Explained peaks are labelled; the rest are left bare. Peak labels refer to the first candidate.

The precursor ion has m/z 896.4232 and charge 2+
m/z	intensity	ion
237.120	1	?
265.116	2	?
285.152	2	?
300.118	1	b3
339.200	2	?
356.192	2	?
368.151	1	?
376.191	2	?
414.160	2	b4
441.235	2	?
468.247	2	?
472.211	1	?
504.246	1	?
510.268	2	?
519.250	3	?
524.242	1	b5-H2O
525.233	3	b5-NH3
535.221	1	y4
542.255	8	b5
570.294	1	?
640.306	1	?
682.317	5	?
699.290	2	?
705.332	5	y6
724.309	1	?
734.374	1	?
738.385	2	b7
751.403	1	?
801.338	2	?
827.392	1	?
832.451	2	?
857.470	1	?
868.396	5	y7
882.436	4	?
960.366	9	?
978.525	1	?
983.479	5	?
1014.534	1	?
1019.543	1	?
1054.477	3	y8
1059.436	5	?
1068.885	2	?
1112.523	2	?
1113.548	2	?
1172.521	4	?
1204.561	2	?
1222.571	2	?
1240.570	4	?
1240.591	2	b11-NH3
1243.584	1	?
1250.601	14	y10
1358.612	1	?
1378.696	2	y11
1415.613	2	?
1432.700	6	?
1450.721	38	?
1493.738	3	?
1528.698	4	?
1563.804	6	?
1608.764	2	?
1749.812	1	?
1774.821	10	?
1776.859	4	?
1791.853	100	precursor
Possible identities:
* SPDNKPVWYGLDMNR	highly likely
Backbone bonds with an ion: 7 of 14; Protein match: Collagen alpha-2(V) chain (COL5A2, P05997); Species: Homo sapiens; Residues whose order the peaks leave open: S1-D3, P6-V7, G10-L11, D12-R15

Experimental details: The biological material was derived from Homo sapiens. Cleavage enzyme: trypsin. Acquired on timsTOF Pro. These are deconvoluted peaks, so an ion of higher charge, the precursor included, can appear at its 1+ m/z.